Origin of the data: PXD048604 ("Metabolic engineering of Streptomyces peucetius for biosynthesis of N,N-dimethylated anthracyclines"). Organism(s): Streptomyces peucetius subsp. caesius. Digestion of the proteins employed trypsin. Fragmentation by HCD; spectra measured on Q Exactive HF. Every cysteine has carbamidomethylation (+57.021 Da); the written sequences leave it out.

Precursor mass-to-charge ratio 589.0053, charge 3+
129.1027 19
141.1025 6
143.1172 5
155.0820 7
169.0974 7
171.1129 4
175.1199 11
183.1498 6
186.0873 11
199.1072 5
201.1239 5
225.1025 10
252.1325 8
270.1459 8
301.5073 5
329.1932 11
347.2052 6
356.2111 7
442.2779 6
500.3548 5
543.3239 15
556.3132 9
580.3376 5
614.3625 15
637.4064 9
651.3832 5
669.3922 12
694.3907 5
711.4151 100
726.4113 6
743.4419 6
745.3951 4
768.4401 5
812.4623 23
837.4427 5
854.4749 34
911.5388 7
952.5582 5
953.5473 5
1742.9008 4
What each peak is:
  141.1025 b(3)-H2O++
  143.1172 int. LG-CO
  155.0820 int. GP
  169.0974 int. PA
  171.1129 int. LG
  175.1199 y(1)+
  186.0873 int. GQ
  199.1072 int. TP
  201.1239 int. VT
  270.1459 b(6)-NH3++
  329.1932 y(3)+
  347.2052 y(7)-H2O++
  356.2111 y(7)++
  442.2779 y(4)+
  543.3239 y(5)+
  556.3132 b(6)+
  614.3625 y(6)+
  651.3832 b(7)-H2O+
  669.3922 b(7)+
  694.3907 y(7)-NH3+
  711.4151 y(7)+
  726.4113 b(8)+
  812.4623 y(8)+
  837.4427 b(9)-NH3+
  854.4749 b(9)+
  911.5388 y(9)+
  953.5473 b(10)+
Leading candidate: KLGEAGLGQVTPATLGPR
Confidence: high, 99%
Modifications: none | Formula: C77H133N23O24 | Theoretical neutral mass: 1763.9894 Da | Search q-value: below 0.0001